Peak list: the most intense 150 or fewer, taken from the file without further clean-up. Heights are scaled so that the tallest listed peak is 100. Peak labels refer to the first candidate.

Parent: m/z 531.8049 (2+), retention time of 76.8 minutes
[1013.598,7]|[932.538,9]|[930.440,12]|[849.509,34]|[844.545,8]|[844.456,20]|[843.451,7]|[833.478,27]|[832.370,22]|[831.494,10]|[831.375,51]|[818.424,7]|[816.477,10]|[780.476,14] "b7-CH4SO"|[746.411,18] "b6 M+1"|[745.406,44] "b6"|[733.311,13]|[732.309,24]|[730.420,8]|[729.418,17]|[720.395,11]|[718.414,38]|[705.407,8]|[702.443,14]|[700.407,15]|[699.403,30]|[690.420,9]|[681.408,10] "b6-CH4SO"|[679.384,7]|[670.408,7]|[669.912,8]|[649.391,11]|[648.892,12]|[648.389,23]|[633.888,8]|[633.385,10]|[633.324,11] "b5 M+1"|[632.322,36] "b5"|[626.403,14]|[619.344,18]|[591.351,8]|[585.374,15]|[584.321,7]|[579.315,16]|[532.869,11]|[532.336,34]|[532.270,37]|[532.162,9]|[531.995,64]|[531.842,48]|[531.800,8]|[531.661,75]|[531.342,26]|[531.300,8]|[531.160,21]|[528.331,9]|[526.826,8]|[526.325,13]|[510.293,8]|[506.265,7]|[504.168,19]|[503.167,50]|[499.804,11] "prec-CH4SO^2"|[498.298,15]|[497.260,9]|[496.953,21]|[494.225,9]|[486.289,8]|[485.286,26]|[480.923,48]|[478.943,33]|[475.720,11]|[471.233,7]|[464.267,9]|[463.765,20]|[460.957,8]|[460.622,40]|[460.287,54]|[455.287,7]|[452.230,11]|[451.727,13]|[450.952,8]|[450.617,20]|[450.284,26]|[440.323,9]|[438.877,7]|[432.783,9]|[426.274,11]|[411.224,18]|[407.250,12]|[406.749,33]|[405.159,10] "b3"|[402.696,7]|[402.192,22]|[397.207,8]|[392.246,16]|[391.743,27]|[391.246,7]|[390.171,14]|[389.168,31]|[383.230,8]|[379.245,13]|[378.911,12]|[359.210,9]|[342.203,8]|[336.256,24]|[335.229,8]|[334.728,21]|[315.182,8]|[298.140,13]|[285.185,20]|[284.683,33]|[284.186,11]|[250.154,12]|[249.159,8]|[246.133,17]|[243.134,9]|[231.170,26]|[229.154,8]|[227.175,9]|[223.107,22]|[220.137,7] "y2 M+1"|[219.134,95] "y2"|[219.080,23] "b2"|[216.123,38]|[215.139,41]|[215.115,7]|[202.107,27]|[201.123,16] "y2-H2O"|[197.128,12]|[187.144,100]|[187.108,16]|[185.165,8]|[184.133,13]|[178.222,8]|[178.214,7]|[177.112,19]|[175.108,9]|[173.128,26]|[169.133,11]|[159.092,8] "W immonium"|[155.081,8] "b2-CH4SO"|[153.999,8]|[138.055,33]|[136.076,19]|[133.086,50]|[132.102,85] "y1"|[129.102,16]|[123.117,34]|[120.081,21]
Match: AM[+15.9949]WKVIVSL
Match probability: 90%
Next best: -
PTMs: oxidation on M2
Chemical formula: C50H83N11O12S
Monoisotopic mass: 1061.5943 Da
Precursor error: +0.9 ppm
Share of listed intensity explained: 14%
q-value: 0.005
Protein match: Probable serine carboxypeptidase CPVL (CPVL, Q9H3G5)
Position in protein: 4-12
Organism: Homo sapiens
Observed mass: 1061.595 Da
Order not shown by the fragments: A1-M2, K4-V5

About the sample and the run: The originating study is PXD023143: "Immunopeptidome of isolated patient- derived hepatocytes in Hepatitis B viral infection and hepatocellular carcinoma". The sample was obtained from Homo sapiens. The sample: extract: HLA-I bound peptides (immunoprecipitation). Measurement was carried out with no protease digestion. Fragmentation: HCD; instrument: Orbitrap Fusion Lumos.